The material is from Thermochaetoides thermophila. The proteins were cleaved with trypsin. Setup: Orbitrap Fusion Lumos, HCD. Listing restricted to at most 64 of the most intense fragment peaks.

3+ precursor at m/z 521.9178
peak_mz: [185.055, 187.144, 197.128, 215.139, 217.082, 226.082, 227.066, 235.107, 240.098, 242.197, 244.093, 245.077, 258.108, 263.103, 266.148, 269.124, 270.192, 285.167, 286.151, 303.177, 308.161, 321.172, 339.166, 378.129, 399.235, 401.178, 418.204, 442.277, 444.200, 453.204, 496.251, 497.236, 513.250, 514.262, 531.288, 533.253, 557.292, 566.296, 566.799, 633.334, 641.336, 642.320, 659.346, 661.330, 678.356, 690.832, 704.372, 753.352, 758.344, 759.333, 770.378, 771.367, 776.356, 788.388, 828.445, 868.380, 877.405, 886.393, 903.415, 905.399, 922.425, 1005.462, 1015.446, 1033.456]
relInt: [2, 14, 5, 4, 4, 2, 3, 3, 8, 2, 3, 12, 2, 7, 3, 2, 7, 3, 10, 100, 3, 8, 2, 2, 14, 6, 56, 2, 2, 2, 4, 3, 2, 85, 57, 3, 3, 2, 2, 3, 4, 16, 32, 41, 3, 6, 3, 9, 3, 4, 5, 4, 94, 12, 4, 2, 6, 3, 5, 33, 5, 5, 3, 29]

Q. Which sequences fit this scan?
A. RLEDFDEQIDQR [0.99]

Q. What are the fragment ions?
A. y2 (303.177) | y3 (418.204) | y4 (531.288) | y4(2+) (266.148) | y5 (659.346) | y6 (788.388) | y7 (903.415) | b2 (270.192) | b3 (399.235) | b4 (514.262) | b5 (661.330) | b6 (776.356) | b7 (905.399) | b7(2+) (453.204) | b8 (1033.456) | y2-H2O (285.167) | y2-NH3 (286.151) | y3-NH3 (401.178) | y5-H2O (641.336) | y5-NH3 (642.320) | y5-H2O(2+) (321.172) | y6-H2O (770.378) | y6-NH3 (771.367) | y7-NH3 (886.393) | b4-H2O (496.251) | b4-NH3 (497.236) | b6-H2O (758.344) | b6-NH3 (759.333) | b7-H2O(2+) (444.200) | b8-H2O (1015.446) | a2 (242.197) | a5 (633.334) | a7 (877.405) | a8 (1005.462) | internal ED-CO (217.082) | internal ED-H2O (227.066) | internal DF-CO (235.107) | internal EQ-H2O (240.098) | internal DQ (244.093) | internal ED (245.077) | internal EQ (258.108) | internal DF (263.103) | internal DFD (378.129)

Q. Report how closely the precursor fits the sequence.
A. A theoretical m/z of 521.9181 puts the error at -0.6 ppm.

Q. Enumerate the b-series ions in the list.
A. b2, b3, b4, b5, b6, b7 and b8.

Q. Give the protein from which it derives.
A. Uncharacterized protein (CTHT_0038100, G0S8A2, Chaetomium thermophilum), residues 17 to 28.